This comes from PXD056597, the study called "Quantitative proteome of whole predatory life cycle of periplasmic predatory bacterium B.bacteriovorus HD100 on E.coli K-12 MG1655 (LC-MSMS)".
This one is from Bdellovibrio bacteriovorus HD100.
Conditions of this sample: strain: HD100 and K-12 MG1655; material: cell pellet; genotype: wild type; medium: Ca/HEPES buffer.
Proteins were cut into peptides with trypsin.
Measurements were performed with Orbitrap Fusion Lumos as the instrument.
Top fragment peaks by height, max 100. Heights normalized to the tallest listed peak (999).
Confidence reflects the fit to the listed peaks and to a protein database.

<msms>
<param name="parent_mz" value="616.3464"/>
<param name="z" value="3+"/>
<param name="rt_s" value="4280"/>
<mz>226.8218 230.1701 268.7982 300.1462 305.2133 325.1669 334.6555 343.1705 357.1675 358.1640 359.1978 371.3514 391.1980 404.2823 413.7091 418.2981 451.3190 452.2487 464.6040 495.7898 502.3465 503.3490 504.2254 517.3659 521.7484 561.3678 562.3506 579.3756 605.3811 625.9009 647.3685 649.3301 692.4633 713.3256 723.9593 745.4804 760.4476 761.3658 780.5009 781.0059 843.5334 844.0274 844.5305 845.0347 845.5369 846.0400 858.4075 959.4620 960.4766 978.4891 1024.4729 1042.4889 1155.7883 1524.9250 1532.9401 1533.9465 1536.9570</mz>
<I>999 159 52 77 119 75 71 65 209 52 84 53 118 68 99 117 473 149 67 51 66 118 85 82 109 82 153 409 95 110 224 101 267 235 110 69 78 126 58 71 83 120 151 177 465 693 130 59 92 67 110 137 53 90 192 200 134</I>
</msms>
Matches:
* (tmtpro)-M(ox)M(ox)NLDTLLQK(tmtpro) (99%)
Chemical formula: C67[13C]14H141N15[15N]4O24S2; Bond coverage: 6 of 9; Species: Bdellovibrio bacteriovorus; Observed mass: 1846.017 Da
Peaks accounted for: 305.21 is intact tag, 451.32 is y1+, 452.25 is b1+, 561.37 is y2-H2O+, 562.35 is y2-NH3+, 579.38 is y2+, 649.33 is b3-CH4SO+, 692.46 is y3+, 713.33 is b3+, 978.49 is b6-CH4SO+, 1024.47 is b6-H2O+, 1042.49 is b6+